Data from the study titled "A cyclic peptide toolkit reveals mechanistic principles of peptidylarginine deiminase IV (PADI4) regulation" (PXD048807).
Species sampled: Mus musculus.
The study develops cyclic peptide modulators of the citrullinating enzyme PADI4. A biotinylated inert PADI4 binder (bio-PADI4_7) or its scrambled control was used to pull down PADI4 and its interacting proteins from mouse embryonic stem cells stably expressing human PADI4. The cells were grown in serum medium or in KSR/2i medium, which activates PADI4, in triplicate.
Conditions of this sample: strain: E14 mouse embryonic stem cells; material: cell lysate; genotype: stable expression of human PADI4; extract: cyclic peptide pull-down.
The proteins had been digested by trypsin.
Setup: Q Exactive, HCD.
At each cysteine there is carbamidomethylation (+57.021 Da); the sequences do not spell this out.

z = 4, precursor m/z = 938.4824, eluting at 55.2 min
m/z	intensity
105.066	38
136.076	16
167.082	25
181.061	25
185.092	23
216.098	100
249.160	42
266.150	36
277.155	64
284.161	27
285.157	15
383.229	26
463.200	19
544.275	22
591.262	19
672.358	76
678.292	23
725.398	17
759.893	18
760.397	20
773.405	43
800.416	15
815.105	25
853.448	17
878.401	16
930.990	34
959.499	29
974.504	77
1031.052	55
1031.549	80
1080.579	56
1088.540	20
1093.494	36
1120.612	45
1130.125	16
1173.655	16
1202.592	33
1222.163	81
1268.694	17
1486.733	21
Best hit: SQPAFM[Oxidation]QSSLSQPSVVLSGTAIHNFPAVQHQELAK, probability 0.90
Molecular formula: C165H260N46O52S
Precursor mass error: +4.5 ppm
Matched intensity: 66%
Bonds covered: 14 of 34
Neutral mass: 3749.900 Da
Stretches of unproven order: S1-Q2, P3-M6, Q7-L10, S11-Q12, G19-I22, H23-F25, P26-V28, H30-K35
Fragment ions: 725.398 -> y6 | 853.448 -> y7 | 285.157 -> y7(3+) | 1120.612 -> y10 | 759.893 -> y13(2+) | 930.990 -> y17(2+) | 974.504 -> y18(2+) | 1031.052 -> y19(2+) | 1080.579 -> y20(2+) | 1130.125 -> y21(2+) | 1173.655 -> y22(2+) | 1222.163 -> y23(2+) | 815.105 -> y23(3+) | 216.098 -> b2 | 678.292 -> b6 | 1093.494 -> b10 | 167.082 -> internal-PS-H2O | 185.092 -> internal-PS | 266.150 -> internal-PSV-H2O | 284.161 -> internal-PSV | 383.229 -> internal-PSVV | 463.200 -> internal-PAFM[Oxidation] | 591.262 -> internal-PAFM[Oxidation]Q | 760.397 -> y13(2+) M+1 | 1031.549 -> y19(2+) M+1